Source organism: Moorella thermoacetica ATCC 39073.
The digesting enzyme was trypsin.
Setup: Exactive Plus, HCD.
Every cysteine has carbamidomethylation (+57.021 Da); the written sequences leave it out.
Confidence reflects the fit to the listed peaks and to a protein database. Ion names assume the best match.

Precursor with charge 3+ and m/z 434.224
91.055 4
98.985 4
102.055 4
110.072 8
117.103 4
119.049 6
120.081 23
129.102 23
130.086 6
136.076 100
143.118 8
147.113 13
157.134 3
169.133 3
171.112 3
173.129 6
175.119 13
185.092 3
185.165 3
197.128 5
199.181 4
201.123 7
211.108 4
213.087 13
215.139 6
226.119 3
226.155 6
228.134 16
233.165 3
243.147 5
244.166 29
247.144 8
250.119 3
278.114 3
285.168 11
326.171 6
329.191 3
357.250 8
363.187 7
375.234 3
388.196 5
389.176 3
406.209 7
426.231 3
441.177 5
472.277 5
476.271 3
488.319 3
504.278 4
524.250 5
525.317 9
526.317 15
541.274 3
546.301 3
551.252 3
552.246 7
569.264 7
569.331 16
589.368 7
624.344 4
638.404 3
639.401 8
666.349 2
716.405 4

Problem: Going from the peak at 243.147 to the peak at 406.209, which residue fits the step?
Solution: A gap of 163.062 fits tyrosine (Y), residue mass 163.063.

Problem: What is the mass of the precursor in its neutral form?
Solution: 1299.650 Da. Working: subtract the proton mass 1.00728 from the m/z, then multiply by 3.

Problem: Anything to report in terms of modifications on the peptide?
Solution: No reportable modification.

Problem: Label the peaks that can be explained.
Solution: y1 +K (147.113); y2 +P (244.166); y3 +L (357.250); y4 +D (472.277); y5 +P (569.331); y5^2 (285.168); b2 +KN (243.147); b3 +Y (406.209); y1-18 (129.102); y1-17 (130.086); y2-18 (226.155); b2-17 (226.119); b3-18 (388.196); b4-17 (552.246); int(PD-28) (185.092); int(PD) (213.087); int(NY-28) (250.119); int(NY) (278.114); int(PDL) (326.171); int(NYY) (441.177); immonium Y (136.076)

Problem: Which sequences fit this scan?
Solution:
- KNYYYPDLPK, probability 0.99

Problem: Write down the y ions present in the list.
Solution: y1, y2, y3, y4 and y5.